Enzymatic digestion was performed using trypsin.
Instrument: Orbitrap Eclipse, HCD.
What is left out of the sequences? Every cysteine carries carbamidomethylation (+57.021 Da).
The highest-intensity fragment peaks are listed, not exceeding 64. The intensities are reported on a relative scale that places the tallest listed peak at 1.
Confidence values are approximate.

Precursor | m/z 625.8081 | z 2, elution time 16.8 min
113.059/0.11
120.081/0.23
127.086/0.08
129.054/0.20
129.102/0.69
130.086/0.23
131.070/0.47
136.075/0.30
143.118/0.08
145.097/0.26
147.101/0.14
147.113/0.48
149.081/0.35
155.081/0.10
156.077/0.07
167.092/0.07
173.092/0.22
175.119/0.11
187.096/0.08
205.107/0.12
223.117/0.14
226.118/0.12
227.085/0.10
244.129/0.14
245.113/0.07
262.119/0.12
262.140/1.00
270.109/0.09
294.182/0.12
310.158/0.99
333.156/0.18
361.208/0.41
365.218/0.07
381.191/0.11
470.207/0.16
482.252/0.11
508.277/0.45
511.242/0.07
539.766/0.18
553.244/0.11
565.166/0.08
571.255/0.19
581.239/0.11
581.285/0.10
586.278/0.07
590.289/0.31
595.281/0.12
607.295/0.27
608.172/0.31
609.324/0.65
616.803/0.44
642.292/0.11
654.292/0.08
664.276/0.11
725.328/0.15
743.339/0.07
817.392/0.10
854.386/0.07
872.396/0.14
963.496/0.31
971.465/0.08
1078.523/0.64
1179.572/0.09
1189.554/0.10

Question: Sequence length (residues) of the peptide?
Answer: Residue count: 9.

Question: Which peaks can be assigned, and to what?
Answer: y1 (147.11); y2 (262.14); y3 (361.21); y4 (508.28); y5 (609.32); y6 (963.50); y6++ (482.25); y7 (1078.52); y7++ (539.77); y8 (1179.57); y8++ (590.29); b2 (173.09); b4 (642.29); b5 (743.34); y1-H2O (129.10); y1-NH3 (130.09); y2-H2O (244.13); y2-NH3 (245.11); y8-H2O++ (581.29); b2-H2O (155.08); b3-H2O (270.11); b5-H2O (725.33); b6-H2O (872.40); b7-H2O (971.47); a2 (145.10); prec-H2O++ (616.80); int(DK[Biotin]) (470.21); int(TDK[Biotin]-H2O) (553.24); int(TDK[Biotin]) (571.26); imm. F (120.08)

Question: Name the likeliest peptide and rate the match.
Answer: ATDK[Biotin]TFVDK
Reliability: 90%

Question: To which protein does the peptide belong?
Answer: Myosin heavy chain, non-muscle (zip, Q99323), residues 633 to 641; number of other genes with the same peptide: 2.

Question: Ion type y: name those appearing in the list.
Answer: y1, y2, y3, y4, y5, y6, y7 and y8.